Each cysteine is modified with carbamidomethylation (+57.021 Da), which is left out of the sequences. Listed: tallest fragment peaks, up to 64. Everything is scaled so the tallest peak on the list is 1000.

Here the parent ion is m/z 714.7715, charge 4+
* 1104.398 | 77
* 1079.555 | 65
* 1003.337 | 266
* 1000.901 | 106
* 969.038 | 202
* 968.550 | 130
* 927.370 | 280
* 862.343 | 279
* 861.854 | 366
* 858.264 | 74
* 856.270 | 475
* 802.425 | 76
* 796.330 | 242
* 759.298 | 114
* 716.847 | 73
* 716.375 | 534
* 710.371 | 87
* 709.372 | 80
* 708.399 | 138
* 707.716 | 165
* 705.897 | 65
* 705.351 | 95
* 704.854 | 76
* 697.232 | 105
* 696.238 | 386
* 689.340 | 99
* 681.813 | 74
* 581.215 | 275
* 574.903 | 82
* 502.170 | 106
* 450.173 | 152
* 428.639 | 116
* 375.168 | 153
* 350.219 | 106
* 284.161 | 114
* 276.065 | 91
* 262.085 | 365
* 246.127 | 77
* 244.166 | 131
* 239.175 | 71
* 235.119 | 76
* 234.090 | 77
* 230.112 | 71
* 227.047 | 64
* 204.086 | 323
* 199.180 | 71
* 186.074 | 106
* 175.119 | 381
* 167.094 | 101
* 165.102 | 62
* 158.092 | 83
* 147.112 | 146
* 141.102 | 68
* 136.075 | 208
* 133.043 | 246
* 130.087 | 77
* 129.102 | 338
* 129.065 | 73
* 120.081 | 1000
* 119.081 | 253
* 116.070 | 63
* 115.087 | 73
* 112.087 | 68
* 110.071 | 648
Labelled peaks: 175.119 (y1); 450.173 (y3); 581.215 (y4); 696.238 (y5); 856.270 (y6); 428.639 (y6 2+); 1003.337 (y7); 502.170 (y7 2+); 262.085 (b2); 375.168 (b3); 796.330 (b13 2+); 861.854 (b14 2+); 574.903 (b14 3+); 927.370 (b15 2+); 1000.901 (b16 2+); 759.298 (b18 3+); 158.092 (y1-NH3); 234.090 (a2); 235.119 (internal PH); 276.065 (internal CD); 110.071 (immonium H); 112.087 (immonium R-NH3); 120.081 (immonium F); 133.043 (immonium C(cam))
Assignment: TCIICGQPHHEEEMMFCDMCDR
Confidence: fairly high, 90%
Modifications: only the fixed ones
Theoretical neutral mass: 2855.0722 Da
Backbone bonds with an ion: 10 of 21
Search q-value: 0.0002
Protein match: PHD finger protein 10 (PHF10, Q8WUB8)
Taxon: Homo sapiens
Measured neutral mass: 2855.057 Da
Residues whose order the peaks leave open: T1-C2, I4-E13, C20-D21

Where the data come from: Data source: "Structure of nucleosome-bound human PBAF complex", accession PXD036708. The material is from Homo sapiens. Sample details: strain: Expi293F; material: purified recombinant PBAF complex bound to acetylated nucleosome; treatment: DSS cross-linking with ADP-BeF3. Digestion of the proteins employed trypsin. Which instrument and fragmentation? Q Exactive and HCD.